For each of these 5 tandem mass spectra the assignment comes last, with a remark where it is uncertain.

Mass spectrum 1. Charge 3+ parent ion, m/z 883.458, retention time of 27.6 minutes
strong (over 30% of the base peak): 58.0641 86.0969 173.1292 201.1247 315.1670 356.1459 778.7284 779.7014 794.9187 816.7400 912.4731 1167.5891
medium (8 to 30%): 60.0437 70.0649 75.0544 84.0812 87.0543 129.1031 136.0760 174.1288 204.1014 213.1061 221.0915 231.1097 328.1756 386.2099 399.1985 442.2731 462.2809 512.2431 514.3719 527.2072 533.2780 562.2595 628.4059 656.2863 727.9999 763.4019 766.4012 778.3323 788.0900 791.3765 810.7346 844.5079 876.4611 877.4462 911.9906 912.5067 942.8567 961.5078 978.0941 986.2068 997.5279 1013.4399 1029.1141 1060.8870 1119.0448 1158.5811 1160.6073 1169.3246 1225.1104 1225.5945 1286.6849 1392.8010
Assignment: SINPDEAVAYGAAVQAAILMGDKSEK
Chance of being right: 90%
Share of listed intensity explained: 49%
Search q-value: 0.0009
Species: Equus caballus
Assigned peaks:
60.04 a1
70.06 imm P
84.08 imm K-NH3
86.10 imm L/I
87.05 imm N
129.10 y1-H2O
136.08 imm Y
173.13 a2
201.12 b2
315.17 b3
656.29 b6
766.40 y15 2+
778.73 y23 3+
794.92 y16 2+
816.74 y24 3+
876.46 y17 2+
877.45 prec-H2O 3+
961.51 y19 2+
1119.04 y22 2+
1158.58 y23-H2O 2+
1167.59 y23 2+

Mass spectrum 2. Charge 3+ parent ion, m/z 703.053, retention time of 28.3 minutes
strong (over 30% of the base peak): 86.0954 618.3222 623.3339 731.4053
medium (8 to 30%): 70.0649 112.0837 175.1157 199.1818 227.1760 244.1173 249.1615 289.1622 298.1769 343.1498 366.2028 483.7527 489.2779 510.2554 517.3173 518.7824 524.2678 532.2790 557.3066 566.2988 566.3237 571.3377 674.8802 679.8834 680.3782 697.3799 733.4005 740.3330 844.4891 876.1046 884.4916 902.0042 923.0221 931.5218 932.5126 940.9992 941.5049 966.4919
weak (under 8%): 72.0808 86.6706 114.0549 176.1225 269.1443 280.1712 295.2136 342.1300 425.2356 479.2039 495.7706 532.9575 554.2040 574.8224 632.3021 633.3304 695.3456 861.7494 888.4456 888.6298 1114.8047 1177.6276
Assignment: ILNQRPEDPLSILESLNR
Chance of being right: 99%
Share of listed intensity explained: 62%
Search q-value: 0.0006
Species: Equus caballus
Assigned peaks:
70.06 imm P
86.10 imm L/I
175.12 y1
199.18 a2
227.18 b2
289.16 y2
298.18 int PLS
342.13 int PED
366.20 y6 2+
483.75 b8 2+
489.28 y4
532.28 b9 2+
571.34 y10 2+
618.32 y5
623.33 b11-H2O 2+
679.88 b12-H2O 2+
680.38 b12-NH3 2+
697.38 prec-NH3 3+
731.41 y6
844.49 y7
931.52 y8
941.00 y16 2+
941.50 y16 2+ iso1
966.49 b8

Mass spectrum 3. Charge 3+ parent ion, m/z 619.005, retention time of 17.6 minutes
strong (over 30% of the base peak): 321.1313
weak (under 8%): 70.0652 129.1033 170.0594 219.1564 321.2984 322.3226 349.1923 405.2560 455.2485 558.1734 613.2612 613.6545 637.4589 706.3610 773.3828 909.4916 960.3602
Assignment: YRGNLAASLSGPHSIVGR
Chance of being right: 60%
Assigned peaks:
70.07 imm P
349.19 a3
455.25 y9 2+
706.36 b14 2+
909.49 y9

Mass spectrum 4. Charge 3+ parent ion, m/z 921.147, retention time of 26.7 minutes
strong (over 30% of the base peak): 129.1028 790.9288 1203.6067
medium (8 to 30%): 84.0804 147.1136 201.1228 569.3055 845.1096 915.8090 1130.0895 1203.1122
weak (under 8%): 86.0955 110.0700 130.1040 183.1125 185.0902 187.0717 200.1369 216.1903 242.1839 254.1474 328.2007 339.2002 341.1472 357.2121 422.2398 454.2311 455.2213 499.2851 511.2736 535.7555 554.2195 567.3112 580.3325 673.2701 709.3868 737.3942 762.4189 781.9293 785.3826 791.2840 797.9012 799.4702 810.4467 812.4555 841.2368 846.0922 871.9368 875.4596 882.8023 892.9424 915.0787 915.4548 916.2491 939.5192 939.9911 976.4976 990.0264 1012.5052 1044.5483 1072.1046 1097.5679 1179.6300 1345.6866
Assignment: DLKPENLLIDQHGYIQVTDFGFAK
Chance of being right: 50%
Not ruled out: DLKPENLLIDHQGYIQVTDFGFAK, 40%
Assigned peaks for the leading candidate:
84.08 imm K-NH3
86.10 imm L/I
110.07 imm H
129.10 y1-H2O
147.11 y1
183.11 y3 2+
201.12 a2
339.20 b3-H2O
341.15 int PEN
357.21 b3
422.24 y4
454.23 int PENL
567.31 b10-H2O 2+
569.31 y5
737.39 b13 2+
785.38 y7
810.45 b7
845.11 y22 3+
875.46 b15 2+
882.80 y23 3+
915.45 prec-NH3 3+
976.50 y17 2+
1012.51 y9
1203.11 y21 2+
1203.61 y21 2+ iso1
1345.69 y12

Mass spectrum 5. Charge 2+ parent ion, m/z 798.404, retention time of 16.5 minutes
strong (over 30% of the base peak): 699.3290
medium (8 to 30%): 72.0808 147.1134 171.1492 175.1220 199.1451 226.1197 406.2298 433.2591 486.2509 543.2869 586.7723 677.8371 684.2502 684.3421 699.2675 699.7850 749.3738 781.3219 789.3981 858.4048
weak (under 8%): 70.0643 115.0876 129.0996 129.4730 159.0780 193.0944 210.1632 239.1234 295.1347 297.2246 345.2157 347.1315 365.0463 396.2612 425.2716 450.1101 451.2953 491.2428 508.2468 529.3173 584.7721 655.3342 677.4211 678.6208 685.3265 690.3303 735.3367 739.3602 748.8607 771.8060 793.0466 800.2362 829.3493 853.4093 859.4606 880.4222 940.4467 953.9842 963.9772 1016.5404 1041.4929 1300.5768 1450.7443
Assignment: VVPQSMTHFYSATK
Chance of being right: 90%
Share of listed intensity explained: 44%
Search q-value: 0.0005
Species: Equus caballus
Assigned peaks:
70.06 imm P
72.08 imm V
147.11 y1
171.15 a2
199.15 b2
226.12 int PQ
406.23 y4
586.77 y10 2+
690.33 y12-H2O 2+
699.33 y12 2+
748.86 y13 2+
789.40 prec-H2O 2+
853.41 y7
880.42 b8
1300.58 y11

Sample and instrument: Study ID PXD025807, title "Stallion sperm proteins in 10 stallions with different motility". Organism: Equus caballus. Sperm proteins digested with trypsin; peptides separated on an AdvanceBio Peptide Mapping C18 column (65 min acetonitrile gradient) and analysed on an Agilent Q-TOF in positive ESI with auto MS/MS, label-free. Peptides were generated by digestion with trypsin. Fragmentation was done with CID.